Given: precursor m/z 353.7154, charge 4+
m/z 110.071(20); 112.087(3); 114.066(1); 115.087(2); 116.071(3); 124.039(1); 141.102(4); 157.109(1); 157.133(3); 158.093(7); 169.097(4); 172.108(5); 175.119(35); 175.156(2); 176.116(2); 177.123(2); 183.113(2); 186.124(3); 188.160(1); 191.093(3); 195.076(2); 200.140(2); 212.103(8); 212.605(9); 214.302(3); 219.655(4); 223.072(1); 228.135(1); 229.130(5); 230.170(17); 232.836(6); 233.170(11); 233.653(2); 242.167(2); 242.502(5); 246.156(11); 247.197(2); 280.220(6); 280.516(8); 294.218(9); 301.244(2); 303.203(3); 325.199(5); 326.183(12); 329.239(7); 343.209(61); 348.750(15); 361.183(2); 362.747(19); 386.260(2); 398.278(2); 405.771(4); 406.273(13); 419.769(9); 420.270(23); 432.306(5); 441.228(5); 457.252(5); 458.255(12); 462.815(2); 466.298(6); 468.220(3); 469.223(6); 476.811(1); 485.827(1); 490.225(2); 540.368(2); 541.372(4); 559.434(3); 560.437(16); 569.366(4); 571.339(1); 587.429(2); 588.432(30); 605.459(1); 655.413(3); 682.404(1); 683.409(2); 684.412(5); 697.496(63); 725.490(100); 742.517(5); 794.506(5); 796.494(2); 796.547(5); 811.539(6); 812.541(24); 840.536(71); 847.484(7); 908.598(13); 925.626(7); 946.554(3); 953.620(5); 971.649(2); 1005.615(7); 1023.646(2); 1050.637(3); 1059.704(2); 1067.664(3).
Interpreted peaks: 175.119 y_1 +R, 361.183 y_3 +GE, 490.225 y_4 +E, 847.484 y_5 +K(+229.16), 946.554 y_6 +V, 329.239 b_1 +(+229.16)-V, 466.298 b_2 +H, 233.653 b_2++, 157.109 y_1-H2O, 158.093 y_1-NH3, 301.244 a_1, 110.071 imm(H), 112.087 imm(R-NH3), 230.170 cleaved tag
ID: (+229.16)-VHVK(+229.16)EGER
Chance of being right: 90%
Elemental formula: C56[13C]8H108N16[15N]2O17 | Monoisotopic mass: 1410.8349 Da | Precursor mass error: -1.7 ppm | Bonds covered: 6 of 7 | Source protein: Cytoplasmic FMR1-interacting protein 1 (CYFIP1, Q7L576) | Location: 1035-1042 | Protein's organism: Homo sapiens | Measured neutral mass: 1410.832 Da | Residues the ladder does not order: G6-E7

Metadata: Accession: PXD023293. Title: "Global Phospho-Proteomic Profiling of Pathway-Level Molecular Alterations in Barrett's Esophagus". organism=Homo sapiens. The sample: material: esophageal biopsy; multiplexed: Barrett's esophagus, paired adjacent normal and non-Barrett's control biopsies. Proteins were subjected to digestion with trypsin. Spectra were acquired on Q Exactive HF-X. Multiply charged fragments may be listed at their singly charged m/z, since the data were charge-deconvoluted.